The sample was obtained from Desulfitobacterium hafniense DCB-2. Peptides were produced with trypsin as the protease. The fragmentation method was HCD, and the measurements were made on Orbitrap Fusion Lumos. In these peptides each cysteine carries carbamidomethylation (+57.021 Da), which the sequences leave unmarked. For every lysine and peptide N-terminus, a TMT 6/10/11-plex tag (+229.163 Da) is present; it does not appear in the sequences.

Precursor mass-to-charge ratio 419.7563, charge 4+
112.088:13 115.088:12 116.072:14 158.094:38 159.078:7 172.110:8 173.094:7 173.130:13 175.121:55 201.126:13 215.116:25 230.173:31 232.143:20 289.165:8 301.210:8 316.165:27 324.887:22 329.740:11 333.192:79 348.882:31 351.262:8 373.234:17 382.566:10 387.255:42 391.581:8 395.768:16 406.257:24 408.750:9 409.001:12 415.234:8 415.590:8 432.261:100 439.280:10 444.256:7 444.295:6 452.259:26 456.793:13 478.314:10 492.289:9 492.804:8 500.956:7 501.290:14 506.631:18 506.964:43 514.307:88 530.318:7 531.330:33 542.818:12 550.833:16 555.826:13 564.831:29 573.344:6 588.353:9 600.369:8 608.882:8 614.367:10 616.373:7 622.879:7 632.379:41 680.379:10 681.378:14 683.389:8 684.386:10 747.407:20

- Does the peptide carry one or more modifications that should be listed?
  No, there is none to report.

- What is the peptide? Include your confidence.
  AKDRDTVVTGR (99%)

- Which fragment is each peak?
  {"imm(R-NH3)": 112.09, "y1-NH3": 158.09, "internal TG": 159.08, "internal TV-CO": 173.13, "y1": 175.12, "internal TV": 201.13, "y2-NH3": 215.12, "whole tag": 230.17, "y2": 232.14, "b1": 301.21, "y3-NH3": 316.17, "b2++": 329.74, "y3": 333.19, "b5+++": 348.88, "b6+++": 382.57, "b3++": 387.26, "y4-NH3": 415.23, "b7+++": 415.59, "y4": 432.26, "y8++": 452.26, "b4-NH3++": 456.79, "y5-NH3": 514.31, "y5": 531.33, "b6-NH3++": 564.83, "b6++": 573.34, "y6-H2O": 614.37, "b7++": 622.88, "y6": 632.38, "y7": 747.41}

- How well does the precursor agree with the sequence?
  Against the calculated m/z of 419.7518, the error is +10.6 ppm.